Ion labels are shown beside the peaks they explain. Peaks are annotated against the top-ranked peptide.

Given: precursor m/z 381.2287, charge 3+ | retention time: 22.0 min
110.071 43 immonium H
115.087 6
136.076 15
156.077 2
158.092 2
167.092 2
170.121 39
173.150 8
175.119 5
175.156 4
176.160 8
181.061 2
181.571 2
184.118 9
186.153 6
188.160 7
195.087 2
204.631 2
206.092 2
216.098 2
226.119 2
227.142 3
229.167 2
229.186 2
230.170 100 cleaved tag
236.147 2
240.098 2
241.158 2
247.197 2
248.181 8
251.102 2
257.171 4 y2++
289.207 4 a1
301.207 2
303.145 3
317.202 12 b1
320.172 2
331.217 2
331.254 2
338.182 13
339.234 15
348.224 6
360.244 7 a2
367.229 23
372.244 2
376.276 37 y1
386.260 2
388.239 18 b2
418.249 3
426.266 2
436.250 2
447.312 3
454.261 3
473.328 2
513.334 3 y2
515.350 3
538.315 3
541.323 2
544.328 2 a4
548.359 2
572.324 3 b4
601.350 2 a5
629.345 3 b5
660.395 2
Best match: (tmt)-SAPSGHK(tmt)
Probability correct: 95%
Modified residues: a TMT 6/10/11-plex tag on the N-terminus and a TMT 6/10/11-plex tag on K7 | Molecular formula: C44[13C]8H86N12[15N]2O14 | Theoretical neutral mass: 1140.6657 Da | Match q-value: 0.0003 | Species: Mus musculus | Measured neutral mass: 1140.664 Da

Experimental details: The specimen is from Mus musculus. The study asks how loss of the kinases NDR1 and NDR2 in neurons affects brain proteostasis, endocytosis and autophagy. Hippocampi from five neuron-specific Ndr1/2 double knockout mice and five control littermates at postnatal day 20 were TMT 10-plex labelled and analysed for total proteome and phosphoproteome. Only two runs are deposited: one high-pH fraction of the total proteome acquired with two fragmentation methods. Conditions of this sample: strain: C57BL/6J background; material: hippocampus; time: postnatal day 20; extract: total proteome (phospho-enrichment flow-through), high-pH reversed-phase fraction; tmt mix: 5 control and 5 Ndr1/2 double knockout hippocampi; fraction: high-pH fraction 4. Protein digestion was performed with trypsin. Instrument: Orbitrap Eclipse; fragmentation: HCD.